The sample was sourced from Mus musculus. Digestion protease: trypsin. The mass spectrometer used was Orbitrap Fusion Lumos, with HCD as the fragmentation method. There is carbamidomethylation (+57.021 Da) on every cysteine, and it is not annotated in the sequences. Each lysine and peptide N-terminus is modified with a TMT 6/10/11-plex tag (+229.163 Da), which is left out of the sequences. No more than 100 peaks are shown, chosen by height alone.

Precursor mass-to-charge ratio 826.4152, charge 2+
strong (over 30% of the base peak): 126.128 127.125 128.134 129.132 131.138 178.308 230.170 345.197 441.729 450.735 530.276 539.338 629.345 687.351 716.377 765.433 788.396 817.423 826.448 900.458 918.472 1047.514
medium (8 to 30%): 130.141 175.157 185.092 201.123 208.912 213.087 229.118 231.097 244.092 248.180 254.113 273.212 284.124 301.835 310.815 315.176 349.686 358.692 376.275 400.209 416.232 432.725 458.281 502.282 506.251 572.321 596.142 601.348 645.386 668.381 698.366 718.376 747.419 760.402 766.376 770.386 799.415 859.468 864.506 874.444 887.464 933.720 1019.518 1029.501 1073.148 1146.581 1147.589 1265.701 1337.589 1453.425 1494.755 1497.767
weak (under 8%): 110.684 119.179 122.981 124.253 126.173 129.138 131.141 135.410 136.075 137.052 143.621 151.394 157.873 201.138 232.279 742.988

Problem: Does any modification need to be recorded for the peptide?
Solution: None to report.

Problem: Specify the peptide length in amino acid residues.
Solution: Its length is 14 residues.

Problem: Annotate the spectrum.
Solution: b2+ = 416.232; b3+ = 530.276; b4+ = 629.345; b5+ = 716.377; b6+ = 817.423; b7+ = 918.472; b8+ = 1047.514; b9+ = 1146.581; y2-H2O+ = 201.123; b5-H2O+ = 698.366; b6-H2O+ = 799.415; b7-H2O+ = 900.458; b8-H2O+ = 1029.501; a3+ = 502.282; a4+ = 601.348; a8+ = 1019.518; cleaved tag = 230.170; reporter = 126.128; reporter = 127.125; reporter = 128.134; reporter = 129.132; reporter = 129.138; reporter = 130.141; reporter = 131.138; reporter = 131.141; b9+ isotope = 1147.589

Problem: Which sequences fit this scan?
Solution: {"GENVSTTEVEGTLS": "99%"}

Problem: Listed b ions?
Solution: b2, b3, b4, b5, b6, b7, b8 and b9.

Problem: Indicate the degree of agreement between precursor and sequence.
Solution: We calculate m/z 826.4148, so the error is +0.4 ppm.

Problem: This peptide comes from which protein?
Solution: Long-chain fatty acid transport protein 4 (Slc27a4, Q91VE0), residues 513 to 526.

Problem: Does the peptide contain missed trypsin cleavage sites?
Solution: Zero.